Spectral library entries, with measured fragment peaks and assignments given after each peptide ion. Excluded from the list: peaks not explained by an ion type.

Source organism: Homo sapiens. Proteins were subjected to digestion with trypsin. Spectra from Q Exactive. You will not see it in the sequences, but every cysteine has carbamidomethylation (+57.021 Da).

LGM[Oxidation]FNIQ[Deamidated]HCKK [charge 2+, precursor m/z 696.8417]
130.086	68	y1-NH3
143.118	17	a2
147.112	100	y1
171.112	78	b2
200.139	10	int. NI-CO
228.134	9	int. NI
435.237	11	y3
572.296	21	y4
640.292	10	y10^2+
701.339	34	y5
814.421	25	y6
928.463	57	y7
1075.529	38	y8
Chance of being right: 99%

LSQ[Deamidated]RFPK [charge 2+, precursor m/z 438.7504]
130.086	3	y1-NH3
147.113	9	y1
173.128	10	a2
201.123	7	b2
226.155	6	y2-H2O
244.165	16	y2
373.183	11	int. SQ[Deamidated]R
486.267	16	b4
520.251	8	int. SQ[Deamidated]RF
547.334	9	y4
605.341	10	a5
633.334	13	b5
676.377	25	y5
745.399	17	y6-H2O
746.386	14	y6-NH3
763.409	100	y6
Chance of being right: 99%

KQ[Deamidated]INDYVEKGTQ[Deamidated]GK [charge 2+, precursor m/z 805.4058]
130.086	16	y1-NH3
147.113	15	y1
204.134	34	y2
240.134	100	b2-H2O
258.144	29	b2
315.167	15	y3-H2O
485.275	16	b4
491.246	42	y5
748.381	36	y7
862.434	20	b7
1010.516	25	y9
1125.539	19	y10
1239.585	82	y11
1352.656	60	y12
1481.715	16	y13
Chance of being right: 95%